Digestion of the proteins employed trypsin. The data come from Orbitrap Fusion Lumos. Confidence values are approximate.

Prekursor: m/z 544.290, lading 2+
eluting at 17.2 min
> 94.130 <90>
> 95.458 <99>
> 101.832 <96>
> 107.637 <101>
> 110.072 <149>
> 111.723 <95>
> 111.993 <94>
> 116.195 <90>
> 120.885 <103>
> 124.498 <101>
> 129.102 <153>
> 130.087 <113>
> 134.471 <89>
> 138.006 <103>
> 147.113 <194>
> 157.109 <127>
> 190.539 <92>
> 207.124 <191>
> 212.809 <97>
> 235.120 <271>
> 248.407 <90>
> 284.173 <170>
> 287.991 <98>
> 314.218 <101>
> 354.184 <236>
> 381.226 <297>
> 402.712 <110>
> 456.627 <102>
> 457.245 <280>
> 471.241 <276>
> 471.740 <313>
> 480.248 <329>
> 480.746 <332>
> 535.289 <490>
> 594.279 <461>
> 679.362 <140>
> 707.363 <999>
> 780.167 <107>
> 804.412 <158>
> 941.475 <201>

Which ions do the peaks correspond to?
147.113 -> y(1), 284.173 -> y(2), 381.226 -> y(3), 594.279 -> b(5), 707.363 -> b(6), 354.184 -> b(6)++, 804.412 -> b(7), 402.712 -> b(7)++, 941.475 -> b(8), 471.241 -> b(8)++, 129.102 -> y(1)-H2O, 130.087 -> y(1)-NH3, 535.289 -> prec-H2O++, 207.124 -> int(PH-CO), 235.120 -> int(PH), 110.072 -> Imm-H, 471.740 -> b(8)++ isotope

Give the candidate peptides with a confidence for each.
#1 RHNGELPHK 95%

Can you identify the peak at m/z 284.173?
m/z 284.173, ion y(2), the last 2 residues (HK), charge 1+.